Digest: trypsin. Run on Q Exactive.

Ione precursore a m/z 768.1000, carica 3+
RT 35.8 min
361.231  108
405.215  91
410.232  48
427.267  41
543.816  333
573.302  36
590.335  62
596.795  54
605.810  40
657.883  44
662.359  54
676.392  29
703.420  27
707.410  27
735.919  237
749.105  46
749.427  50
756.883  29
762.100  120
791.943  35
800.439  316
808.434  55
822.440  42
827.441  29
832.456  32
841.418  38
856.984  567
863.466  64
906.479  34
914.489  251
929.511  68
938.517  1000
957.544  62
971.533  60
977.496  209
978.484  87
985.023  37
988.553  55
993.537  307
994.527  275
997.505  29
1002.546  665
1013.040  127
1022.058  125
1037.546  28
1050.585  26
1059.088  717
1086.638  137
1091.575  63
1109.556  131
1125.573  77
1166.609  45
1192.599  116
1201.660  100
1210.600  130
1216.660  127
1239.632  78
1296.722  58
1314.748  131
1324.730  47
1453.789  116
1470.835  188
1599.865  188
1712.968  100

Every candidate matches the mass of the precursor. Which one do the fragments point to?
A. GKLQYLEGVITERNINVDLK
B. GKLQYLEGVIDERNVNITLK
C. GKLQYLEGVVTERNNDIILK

It is B, GKLQYLEGVIDERNVNITLK. The number of matched b and y ions is 19 for A, 24 for B and 18 for C.

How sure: 99%
Fragment matches:
LQY internal: 405.215
b4+: 427.267
y9++: 543.816
b5-NH3+: 573.302
b5+: 590.335
y11++: 657.883
b6+: 703.420
y12++: 707.410
y13++: 735.919
precursor-H2O+++: 762.100
y14-NH3++: 791.943
y14++: 800.439
b14++: 808.434
b7+: 832.456
y15++: 856.984
b16-NH3++: 906.479
y16-H2O++: 929.511
y16++: 938.517
b17++: 971.533
b9+: 988.553
y17-H2O++: 993.537
y17++: 1002.546
b18-H2O++: 1013.040
b18++: 1022.058
y18-NH3++: 1050.585
y18++: 1059.088
y9+: 1086.638
y10+: 1201.660
b11+: 1216.660
y11-H2O+: 1296.722
y11+: 1314.748
y13-NH3+: 1453.789
y13+: 1470.835
y14+: 1599.865
y15+: 1712.968